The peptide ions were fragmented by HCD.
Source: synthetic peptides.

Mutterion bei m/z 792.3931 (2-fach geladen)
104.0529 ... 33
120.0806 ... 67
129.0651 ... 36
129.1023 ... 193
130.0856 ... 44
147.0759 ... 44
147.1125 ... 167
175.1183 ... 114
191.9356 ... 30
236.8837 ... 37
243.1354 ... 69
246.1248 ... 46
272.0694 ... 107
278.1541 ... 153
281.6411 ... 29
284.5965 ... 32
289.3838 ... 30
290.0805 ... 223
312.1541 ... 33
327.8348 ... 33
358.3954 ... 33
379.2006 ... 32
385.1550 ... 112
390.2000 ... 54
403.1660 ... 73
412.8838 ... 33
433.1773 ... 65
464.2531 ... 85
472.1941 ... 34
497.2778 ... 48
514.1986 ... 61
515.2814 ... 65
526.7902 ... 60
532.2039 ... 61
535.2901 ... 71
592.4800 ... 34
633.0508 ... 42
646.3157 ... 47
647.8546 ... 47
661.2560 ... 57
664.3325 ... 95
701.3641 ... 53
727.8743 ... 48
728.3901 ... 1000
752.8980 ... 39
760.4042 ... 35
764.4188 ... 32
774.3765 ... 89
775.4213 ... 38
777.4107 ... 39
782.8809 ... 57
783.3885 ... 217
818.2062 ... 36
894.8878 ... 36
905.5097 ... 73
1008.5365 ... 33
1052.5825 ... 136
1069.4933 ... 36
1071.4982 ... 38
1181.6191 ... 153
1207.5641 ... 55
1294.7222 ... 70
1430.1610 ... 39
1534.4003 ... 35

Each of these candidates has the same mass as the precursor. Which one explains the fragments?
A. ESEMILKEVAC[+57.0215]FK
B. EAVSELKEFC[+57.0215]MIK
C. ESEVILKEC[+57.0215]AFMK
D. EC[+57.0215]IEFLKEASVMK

Option: D; peptide: EC[+57.0215]IEFLKEASVMK. Matched b and y ions by option: 2 for A, 2 for B, 3 for C and 16 for D.

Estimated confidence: 99%
Identified fragments: b2 290.0805; precursor-H2O(2+) 783.3885; y1-H2O 129.1023; y1 147.1125; y2 278.1541; y10 1181.6191; y9 1052.5825; b3-H2O 385.1550; b2-H2O 272.0694; y6 664.3325; y4 464.2531; y8 905.5097; b3 403.1660; y5 535.2901; y11 1294.7222; internal IE 243.1354; imm(F) 120.0806; b4-H2O 514.1986; b4 532.2039; y9(2+) 526.7902; b5-H2O 661.2560; b10 1207.5641; internal IEF 390.2000; y12(2+) 727.8743; y6-H2O 646.3157; y11(2+) 647.8546; y1-NH3 130.0856; imm(M) 104.0529